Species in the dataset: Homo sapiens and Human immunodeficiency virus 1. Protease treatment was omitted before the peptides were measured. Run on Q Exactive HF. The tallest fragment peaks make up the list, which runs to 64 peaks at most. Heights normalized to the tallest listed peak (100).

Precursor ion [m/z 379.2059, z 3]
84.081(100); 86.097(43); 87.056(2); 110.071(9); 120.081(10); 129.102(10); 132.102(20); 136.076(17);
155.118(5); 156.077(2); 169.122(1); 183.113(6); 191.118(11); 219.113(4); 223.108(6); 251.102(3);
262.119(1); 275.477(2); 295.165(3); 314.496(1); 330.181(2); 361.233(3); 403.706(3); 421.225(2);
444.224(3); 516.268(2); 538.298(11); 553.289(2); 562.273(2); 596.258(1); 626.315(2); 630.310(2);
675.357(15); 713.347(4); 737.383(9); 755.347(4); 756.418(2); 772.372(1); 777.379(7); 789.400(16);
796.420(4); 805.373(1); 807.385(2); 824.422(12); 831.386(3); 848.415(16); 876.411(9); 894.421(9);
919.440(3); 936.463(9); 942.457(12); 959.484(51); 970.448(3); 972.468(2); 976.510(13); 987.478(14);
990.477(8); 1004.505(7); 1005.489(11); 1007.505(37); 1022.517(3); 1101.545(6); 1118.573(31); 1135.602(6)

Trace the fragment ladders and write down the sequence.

The precursor m/z of 379.2059 at charge 3+ translates to a neutral mass of 1134.596 Da.

y series, read from the C-terminus, beginning at water plus a proton (19.018):
y1 132.102: +113.084 = L/I
y2 295.165: +163.063 = Y
y4 538.298: +243.133 = a gap consistent with D + K, or R + S
y5 675.357: +137.059 = H
y6 789.400: +114.043 = N
y7 936.463: +147.063 = F
y8 1007.505: +71.042 = A
Step from the last y ion to MH+: 128.10 = K

From these steps alone: KAFNH[243.133]YL. L is written for L/I.

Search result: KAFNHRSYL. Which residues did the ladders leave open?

243.133 Da is RS, whose residues add up to 243.133.
The whole peptide comes to 1134.593 Da, against 1134.596 measured.

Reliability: confident, 99%
Peak annotations: 84.08 [imm(K-NH3)], 86.10 [imm(L/I)], 87.06 [imm(N)], 110.07 [imm(H)], 120.08 [imm(F)], 132.10 [y1], 136.08 [imm(Y)], 183.11 [b2-NH3], 191.12 [int. AF-CO], 219.11 [int. AF], 223.11 [int. SY-CO], 251.10 [int. SY], 262.12 [int. FN], 295.17 [y2], 330.18 [b3-NH3], 421.23 [b7²⁺], 444.22 [b4-NH3], 538.30 [y4], 675.36 [y5], 737.38 [b6-NH3], 772.37 [y6-NH3], 789.40 [y6], 824.42 [b7-NH3], 919.44 [y7-NH3], 936.46 [y7], 976.51 [a8], 987.48 [b8-NH3], 990.48 [y8-NH3], 1004.51 [b8], 1007.51 [y8], 1135.60 [p]